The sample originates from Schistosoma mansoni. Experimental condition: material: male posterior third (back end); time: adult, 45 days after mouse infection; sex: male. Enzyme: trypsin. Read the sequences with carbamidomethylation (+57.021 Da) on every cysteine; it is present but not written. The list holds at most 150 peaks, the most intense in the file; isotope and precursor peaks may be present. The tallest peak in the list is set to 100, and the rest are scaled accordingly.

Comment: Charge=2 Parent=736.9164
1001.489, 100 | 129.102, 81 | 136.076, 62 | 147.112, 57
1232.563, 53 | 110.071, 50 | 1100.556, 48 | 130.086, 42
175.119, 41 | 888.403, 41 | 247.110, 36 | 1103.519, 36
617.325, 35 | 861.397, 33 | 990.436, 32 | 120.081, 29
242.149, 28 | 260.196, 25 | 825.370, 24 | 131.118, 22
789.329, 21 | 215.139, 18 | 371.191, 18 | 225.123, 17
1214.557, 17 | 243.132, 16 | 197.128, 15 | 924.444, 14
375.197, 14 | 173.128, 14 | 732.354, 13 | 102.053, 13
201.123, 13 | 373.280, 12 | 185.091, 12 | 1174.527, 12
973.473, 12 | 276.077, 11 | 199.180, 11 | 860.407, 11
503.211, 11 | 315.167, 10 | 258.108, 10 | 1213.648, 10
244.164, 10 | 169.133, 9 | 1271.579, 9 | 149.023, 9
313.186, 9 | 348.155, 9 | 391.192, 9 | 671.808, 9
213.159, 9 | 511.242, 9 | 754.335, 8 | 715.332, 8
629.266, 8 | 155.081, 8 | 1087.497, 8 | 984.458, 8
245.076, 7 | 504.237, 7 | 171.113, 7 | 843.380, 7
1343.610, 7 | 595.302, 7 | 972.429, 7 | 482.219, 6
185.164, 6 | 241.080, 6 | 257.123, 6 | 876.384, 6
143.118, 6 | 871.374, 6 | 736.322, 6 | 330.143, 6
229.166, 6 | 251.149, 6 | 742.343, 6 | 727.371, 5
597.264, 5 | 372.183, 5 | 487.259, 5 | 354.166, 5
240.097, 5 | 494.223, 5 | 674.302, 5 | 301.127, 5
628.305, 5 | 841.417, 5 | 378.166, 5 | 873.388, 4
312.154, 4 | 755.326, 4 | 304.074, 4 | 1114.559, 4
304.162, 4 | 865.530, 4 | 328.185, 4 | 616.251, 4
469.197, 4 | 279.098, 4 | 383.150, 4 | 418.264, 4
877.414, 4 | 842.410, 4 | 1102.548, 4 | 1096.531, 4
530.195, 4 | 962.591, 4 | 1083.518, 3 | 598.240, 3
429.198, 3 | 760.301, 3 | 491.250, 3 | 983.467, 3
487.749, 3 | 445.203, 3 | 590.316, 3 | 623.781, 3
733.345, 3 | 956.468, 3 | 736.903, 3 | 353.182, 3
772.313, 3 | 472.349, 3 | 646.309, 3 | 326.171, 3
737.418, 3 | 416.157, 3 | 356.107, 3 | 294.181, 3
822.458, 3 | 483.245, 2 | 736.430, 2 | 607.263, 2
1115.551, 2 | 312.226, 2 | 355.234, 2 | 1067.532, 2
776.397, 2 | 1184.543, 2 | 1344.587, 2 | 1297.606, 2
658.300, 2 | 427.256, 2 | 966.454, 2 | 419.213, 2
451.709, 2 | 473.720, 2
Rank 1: KMNHYDVLVLIK [0.99]
Modified residues: none | Elemental formula: C68H113N17O17S | Monoisotopic mass: 1471.8221 Da | Mass error: -2.6 ppm | Matched intensity: 38% | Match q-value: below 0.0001 | Protein: DUF3421 domain-containing protein (G4V7P2) | Observed mass: 1471.818 Da | Order taken from the database: K1-H4
Annotated peaks:
1001.489 → b8
129.102 → y1-18
136.076 → Imm-Y
147.112 → y1
110.071 → Imm-H
1100.556 → b9
130.086 → y1-17
888.403 → b7
260.196 → y2
789.329 → b6
373.280 → y3
860.407 → a7
1213.648 → b10
511.242 → b4
984.458 → b8-17
871.374 → b7-17
494.223 → b4-17
674.302 → b5
378.166 → int. YDV
328.185 → int. DVL
383.150 → int. MNH
530.195 → int. NHYD
962.591 → y8
1083.518 → b9-17
491.250 → int. YDVL
983.467 → b8-18
772.313 → b6-17
472.349 → y4
646.309 → a5
416.157 → int. HYD
483.245 → a4
312.226 → int. VLV
427.256 → int. DVLV
Probable second peptide in the scan: IQELEEDLEAER/2 at m/z 737.36, with y1 175.119, b2 242.149, y2 304.162, b3 371.191, y3 375.197, y4 504.237, y5 617.325, y6 732.354, y7 861.397, y8 990.436, y9 1103.519, y10 1232.563